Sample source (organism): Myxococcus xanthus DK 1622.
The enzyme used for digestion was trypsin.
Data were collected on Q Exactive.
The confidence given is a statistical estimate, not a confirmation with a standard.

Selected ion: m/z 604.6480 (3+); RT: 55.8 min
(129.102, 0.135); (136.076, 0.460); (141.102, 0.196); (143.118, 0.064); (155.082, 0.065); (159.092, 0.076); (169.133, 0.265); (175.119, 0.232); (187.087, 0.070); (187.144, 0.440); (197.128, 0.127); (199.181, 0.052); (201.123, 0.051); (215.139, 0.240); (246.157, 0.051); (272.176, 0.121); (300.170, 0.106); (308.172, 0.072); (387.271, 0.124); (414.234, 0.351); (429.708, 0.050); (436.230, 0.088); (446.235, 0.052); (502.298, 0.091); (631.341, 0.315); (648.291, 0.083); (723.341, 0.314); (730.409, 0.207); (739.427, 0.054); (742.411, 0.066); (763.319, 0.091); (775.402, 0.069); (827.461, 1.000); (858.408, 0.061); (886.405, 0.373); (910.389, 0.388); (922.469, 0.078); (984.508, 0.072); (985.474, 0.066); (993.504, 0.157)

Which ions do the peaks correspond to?
ion	m/z
y1	175.119
y3	387.271
y4	502.298
y5	631.341
y6	730.409
y7	827.461
y7++	414.234
b3	308.172
b4	436.230
b7	723.341
b8	886.405
b9	985.474
a2	143.118
a8	858.408
int(VP-CO)	169.133
int(VP)	197.128
immonium Y	136.076

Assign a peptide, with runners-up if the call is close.
VAHQTGEYVPVEDLVR, high

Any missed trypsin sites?
No.

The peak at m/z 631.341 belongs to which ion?
The ion y5 accounts for m/z 631.341: the last 5 residues (EDLVR), charge 1+.

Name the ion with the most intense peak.
Peak at m/z 827.461, assigned y7: the last 7 residues (PVEDLVR), charge 1+.